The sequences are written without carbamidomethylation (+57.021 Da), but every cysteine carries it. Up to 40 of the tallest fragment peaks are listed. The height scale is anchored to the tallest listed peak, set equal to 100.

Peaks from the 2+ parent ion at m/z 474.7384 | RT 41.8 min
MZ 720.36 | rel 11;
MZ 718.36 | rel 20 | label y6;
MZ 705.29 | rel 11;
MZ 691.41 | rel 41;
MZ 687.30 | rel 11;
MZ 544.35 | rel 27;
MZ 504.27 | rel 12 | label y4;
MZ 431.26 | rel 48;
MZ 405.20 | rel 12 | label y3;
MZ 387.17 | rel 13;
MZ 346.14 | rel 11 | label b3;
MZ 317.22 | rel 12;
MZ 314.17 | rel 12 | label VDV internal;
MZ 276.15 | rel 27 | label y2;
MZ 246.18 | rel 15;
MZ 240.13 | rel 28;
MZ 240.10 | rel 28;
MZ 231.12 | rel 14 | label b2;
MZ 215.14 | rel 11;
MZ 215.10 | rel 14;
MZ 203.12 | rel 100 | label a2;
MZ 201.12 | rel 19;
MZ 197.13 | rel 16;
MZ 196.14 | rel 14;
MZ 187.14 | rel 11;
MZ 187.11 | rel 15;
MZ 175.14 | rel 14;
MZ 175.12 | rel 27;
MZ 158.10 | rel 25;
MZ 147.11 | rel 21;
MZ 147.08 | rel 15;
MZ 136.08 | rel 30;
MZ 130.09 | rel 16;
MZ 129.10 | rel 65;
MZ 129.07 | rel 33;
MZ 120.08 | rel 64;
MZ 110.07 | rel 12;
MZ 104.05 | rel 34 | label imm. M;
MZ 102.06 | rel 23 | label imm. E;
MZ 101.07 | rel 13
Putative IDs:
1) MVDVVEKE [0.80]
2) anything else [0.20]
Precursor neutral mass: 947.462 Da

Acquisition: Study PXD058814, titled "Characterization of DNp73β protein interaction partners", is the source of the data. The sample was prepared from Homo sapiens. Recorded for this sample: strain: Saos-2; material: cells; genotype: adenoviral overexpression of DNp73beta; extract: co-immunoprecipitate. Proteins were proteolysed with trypsin. Instrument used: Q Exactive HF. Fragmentation used: HCD.